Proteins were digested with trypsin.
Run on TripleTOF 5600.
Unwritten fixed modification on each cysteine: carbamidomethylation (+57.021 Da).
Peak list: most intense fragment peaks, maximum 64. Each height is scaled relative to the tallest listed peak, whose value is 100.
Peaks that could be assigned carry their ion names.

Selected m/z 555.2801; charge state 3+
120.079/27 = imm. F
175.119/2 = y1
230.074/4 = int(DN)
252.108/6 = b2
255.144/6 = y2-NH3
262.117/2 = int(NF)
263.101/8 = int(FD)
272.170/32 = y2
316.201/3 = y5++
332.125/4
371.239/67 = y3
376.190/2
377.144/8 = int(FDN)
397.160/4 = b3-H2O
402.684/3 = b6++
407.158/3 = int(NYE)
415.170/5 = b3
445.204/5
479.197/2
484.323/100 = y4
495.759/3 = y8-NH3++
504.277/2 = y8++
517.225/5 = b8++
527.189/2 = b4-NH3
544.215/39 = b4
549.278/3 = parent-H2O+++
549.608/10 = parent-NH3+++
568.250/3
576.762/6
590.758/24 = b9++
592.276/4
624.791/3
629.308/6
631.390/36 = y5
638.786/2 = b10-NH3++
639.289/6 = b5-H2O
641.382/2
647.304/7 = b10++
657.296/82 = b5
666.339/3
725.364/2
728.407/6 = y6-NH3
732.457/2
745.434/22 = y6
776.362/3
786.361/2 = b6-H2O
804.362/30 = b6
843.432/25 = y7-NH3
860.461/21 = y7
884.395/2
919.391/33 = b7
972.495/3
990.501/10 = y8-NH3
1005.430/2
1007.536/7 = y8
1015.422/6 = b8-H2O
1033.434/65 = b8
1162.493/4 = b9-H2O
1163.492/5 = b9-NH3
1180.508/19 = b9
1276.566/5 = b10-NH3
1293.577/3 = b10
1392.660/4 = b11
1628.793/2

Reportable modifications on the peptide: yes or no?
Nope.

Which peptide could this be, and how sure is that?
HNYEIFDNFLVPR (confidence 99%)

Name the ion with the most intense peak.
The m/z 484.323 peak is y4, meaning the last 4 residues (LVPR), charge 1+.

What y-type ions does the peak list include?
y1, y2, y3, y4, y5, y6, y7 and y8.